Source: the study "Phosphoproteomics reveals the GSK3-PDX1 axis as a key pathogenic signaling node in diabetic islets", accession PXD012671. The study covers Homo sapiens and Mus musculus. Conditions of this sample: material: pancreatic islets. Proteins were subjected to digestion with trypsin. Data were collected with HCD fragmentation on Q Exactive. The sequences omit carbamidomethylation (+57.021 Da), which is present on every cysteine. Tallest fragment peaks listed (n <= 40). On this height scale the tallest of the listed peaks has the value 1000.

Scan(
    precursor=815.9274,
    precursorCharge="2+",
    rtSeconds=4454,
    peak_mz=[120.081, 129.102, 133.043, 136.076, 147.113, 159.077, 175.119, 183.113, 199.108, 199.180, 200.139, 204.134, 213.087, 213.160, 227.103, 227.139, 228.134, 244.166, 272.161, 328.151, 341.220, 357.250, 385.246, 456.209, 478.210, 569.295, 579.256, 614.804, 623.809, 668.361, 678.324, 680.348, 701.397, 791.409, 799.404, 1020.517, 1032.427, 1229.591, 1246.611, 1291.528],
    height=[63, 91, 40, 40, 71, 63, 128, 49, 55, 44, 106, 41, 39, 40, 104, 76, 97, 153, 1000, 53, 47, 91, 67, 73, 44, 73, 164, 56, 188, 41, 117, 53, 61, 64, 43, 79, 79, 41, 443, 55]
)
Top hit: TGIIPETQIVTCNGK 99%
Modified residues: only the fixed ones; Chemical formula: C69H119N19O24S; Calculated mass: 1629.8396 Da; Error: +0.4 ppm; Explained intensity: 79%; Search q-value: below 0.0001; Taxon: Homo sapiens; Observed mass: 1629.840 Da
Fragment ions:
- y1-H2O, 129.102
- Imm-C(cam), 133.043
- y1, 147.113
- b2, 159.077
- int(PE-CO), 199.108
- y2, 204.134
- int(IV), 213.160
- int(PE), 227.103
- a3, 244.166
- b3, 272.161
- int(PET), 328.151
- int(QIV), 341.220
- a4, 357.250
- b4, 385.246
- int(PETQ), 456.209
- y4, 478.210
- int(PETQI), 569.295
- y5, 579.256
- y11-H2O++, 614.804
- y11++, 623.809
- int(PETQIV), 668.361
- y6, 678.324
- y12++, 680.348
- y7, 791.409
- y9, 1020.517
- y11-NH3, 1229.591
- y11, 1246.611